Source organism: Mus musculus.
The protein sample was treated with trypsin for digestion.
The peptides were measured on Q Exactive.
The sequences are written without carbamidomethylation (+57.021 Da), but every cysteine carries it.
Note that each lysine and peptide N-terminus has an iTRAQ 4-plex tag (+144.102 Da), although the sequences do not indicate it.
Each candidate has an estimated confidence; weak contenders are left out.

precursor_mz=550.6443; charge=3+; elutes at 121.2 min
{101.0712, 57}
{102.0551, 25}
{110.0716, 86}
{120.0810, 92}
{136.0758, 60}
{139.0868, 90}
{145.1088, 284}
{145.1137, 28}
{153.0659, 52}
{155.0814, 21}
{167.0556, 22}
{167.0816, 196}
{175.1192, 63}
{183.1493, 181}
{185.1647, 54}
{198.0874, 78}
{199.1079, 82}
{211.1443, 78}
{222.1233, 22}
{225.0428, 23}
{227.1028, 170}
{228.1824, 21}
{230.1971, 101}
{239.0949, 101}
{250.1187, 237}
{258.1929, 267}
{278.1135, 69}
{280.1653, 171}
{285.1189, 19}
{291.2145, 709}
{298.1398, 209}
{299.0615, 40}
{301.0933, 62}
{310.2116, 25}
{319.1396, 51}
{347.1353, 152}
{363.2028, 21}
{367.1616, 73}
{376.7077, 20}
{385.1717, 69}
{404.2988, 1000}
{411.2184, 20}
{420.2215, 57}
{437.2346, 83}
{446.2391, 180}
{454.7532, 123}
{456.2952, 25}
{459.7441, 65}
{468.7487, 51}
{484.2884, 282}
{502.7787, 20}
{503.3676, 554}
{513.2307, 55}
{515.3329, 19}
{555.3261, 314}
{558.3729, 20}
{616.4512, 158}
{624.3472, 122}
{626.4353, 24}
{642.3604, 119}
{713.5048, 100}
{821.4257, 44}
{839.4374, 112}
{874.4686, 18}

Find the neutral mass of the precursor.
It is 1648.911 Da, since (m/z − 1.00728) × 3 gives that value.

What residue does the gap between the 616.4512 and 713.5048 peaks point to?
The gap equals 97.0536 and corresponds to proline (P), which has a residue mass of 97.0528.

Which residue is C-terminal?
The residue is lysine (K).

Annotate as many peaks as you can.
{"y1": 291.2145, "y2": 404.2988, "y3": 503.3676, "y4": 616.4512, "y5": 713.5048, "b1": 258.1929, "b3": 484.2884, "b4": 555.3261, "b5": 642.3604, "b5-H2O": 624.3472, "b7-H3PO4": 839.4374, "a1": 230.1971, "a3": 456.2952, "internal PL-CO": 183.1493, "internal PE-CO": 199.1079, "internal PL": 211.1443, "internal PE": 227.1028, "internal PEA": 298.1398, "internal PLV": 310.2116, "internal PEAS": 385.1717, "internal PEASQ": 513.2307, "imm. Q": 101.0712, "imm. E": 102.0551, "tag ion": 145.1088}

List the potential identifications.
LPEASQS[Phospho]PLVLK (90%) / LPEAS[Phospho]QSPLVLK (5%)
Too few site-determining ions to place the modification firmly.